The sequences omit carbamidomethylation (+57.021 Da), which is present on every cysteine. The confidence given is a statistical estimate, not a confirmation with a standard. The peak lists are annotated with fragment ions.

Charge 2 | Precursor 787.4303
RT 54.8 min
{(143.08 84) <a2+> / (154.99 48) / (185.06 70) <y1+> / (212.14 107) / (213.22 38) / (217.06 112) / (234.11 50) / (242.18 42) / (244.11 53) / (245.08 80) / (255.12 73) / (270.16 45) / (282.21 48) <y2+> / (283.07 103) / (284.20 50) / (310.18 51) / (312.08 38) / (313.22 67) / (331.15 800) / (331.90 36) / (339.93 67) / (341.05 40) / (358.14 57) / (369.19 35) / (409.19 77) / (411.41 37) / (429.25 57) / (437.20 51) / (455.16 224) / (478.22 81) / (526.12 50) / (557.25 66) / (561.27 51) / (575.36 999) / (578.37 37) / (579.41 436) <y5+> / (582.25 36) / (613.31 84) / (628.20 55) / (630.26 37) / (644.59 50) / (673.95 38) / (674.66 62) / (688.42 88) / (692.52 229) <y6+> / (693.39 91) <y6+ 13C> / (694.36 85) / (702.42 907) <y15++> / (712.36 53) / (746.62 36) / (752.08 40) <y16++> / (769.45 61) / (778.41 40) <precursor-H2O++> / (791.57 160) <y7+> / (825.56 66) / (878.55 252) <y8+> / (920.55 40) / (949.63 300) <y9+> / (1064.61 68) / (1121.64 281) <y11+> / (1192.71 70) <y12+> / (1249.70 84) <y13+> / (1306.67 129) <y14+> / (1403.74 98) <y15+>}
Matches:
- AVPGGAGDASVLPSLPR(+10.01) [0.99]
Molecular formula: C62[13C]6H114N16[15N]4O22
Monoisotopic mass: 1572.8499 Da
Precursor error: -2.5 ppm
Bond coverage: 13 of 16
Protein: Regulator of microtubule dynamics protein 3 (RMDN3, Q96TC7)
Position in protein: 68-84
Measured neutral mass: 1572.846 Da

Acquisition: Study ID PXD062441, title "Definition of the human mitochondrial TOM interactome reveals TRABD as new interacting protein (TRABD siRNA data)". Sample from Homo sapiens. Recorded for this sample: strain: HEK293 Flp-In T-REx; material: whole cell lysate; medium: SILAC DMEM high glucose with 10% dialyzed FBS; time: 72 h after siRNA transfection; silac mix: TRABD siRNA versus non-targeting siRNA. The proteins had been digested by trypsin. Mass spectrometer: Orbitrap Ascend. Fragmentation method: HCD. Fragments were measured at unit resolution, so match them within 0.5 m/z.